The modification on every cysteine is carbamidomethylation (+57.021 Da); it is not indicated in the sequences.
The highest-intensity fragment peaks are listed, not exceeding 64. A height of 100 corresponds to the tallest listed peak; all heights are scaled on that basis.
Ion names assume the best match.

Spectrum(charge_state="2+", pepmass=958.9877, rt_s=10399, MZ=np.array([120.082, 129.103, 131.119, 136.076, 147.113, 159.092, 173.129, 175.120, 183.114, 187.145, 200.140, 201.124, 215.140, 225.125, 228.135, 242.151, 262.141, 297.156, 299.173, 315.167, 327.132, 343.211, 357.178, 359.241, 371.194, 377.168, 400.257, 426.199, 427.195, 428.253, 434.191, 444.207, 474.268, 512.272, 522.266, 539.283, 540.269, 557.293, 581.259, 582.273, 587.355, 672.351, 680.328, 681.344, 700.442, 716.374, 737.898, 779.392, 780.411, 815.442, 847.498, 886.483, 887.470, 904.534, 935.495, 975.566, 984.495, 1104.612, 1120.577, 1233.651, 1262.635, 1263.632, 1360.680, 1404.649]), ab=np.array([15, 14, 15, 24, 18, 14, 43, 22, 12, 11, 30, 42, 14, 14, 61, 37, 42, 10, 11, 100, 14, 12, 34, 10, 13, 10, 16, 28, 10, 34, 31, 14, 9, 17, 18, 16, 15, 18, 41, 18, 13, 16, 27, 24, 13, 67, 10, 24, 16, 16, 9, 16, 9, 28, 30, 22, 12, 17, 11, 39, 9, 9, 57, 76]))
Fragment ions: [(147.11, "y1"), (262.14, "y2"), (377.17, "y3"), (434.19, "y4"), (581.26, "y5"), (680.33, "y6"), (779.39, "y7"), (935.50, "y9"), (1263.63, "y12"), (1360.68, "y13"), (201.12, "b2"), (315.17, "b3"), (428.25, "b4"), (557.29, "b5"), (129.10, "y1-H2O"), (183.11, "b2-H2O"), (297.16, "b3-H2O"), (539.28, "b5-H2O"), (540.27, "b5-NH3"), (1120.58, "b11-H2O"), (173.13, "a2"), (400.26, "a4"), (200.14, "internal LN-CO"), (228.14, "internal LN"), (327.13, "internal PDN"), (357.18, "internal NLE"), (426.20, "internal PDNV"), (120.08, "immonium F")]
Peptide call: SLNLEPDNVGVVVFGN[Deamidated]DK, secure
PTMs: deamidation on N16
Precursor error: +4.2 ppm
Matched intensity: 54%
Cleavages seen: 13 of 17
From protein: ATP synthase F(1) complex subunit alpha, mitochondrial (ATP5F1A, P25705)
Protein's organism: Homo sapiens
Neutral mass: 1915.961 Da

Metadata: Sample species: Homo sapiens. Sample details: method: Q Exactive, LC-MS/MS. Fragmented by HCD.